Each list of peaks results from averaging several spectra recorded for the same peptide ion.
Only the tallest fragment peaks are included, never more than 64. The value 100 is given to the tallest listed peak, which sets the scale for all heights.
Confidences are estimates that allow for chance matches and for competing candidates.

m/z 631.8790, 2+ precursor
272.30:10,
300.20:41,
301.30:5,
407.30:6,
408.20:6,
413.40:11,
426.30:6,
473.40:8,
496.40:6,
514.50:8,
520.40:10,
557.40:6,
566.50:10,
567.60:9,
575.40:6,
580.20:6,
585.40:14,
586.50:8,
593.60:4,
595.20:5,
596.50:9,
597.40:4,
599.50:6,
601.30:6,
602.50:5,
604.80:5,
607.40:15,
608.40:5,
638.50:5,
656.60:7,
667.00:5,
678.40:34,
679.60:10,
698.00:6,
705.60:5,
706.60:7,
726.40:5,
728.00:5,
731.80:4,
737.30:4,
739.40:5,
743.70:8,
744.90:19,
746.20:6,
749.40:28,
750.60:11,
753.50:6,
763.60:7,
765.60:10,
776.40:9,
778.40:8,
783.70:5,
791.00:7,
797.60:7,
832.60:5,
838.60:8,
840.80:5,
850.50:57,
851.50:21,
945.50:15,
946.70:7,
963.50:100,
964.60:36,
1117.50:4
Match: LWLTAASLFLK [0.99]
Calculated monoisotopic mass: 1261.7434 Da
Share of listed intensity explained: 64%
Organism: Schizosaccharomyces pombe
Interpreted peaks: a2 = 272.30; b2 = 300.20; y3 = 407.30; b3 = 413.40; b4-H2O = 496.40; y4 = 520.40; a5 = 557.40; y10-H2O^2 = 566.50; y10^2 = 575.40; b5 = 585.40; y5 = 607.40; y5 13C = 608.40; y6 = 678.40; y6 13C = 679.60; y7 = 749.40; y7 13C = 750.60; y8-H2O = 832.60; b8-H2O = 838.60; y8 = 850.50; y8 13C = 851.50; y9-H2O = 945.50; y9 = 963.50; y9 13C = 964.60

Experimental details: The specimen is from Schizosaccharomyces pombe. The experiment used CID for fragmentation. MS2 resolution: low (0.5 m/z tolerance).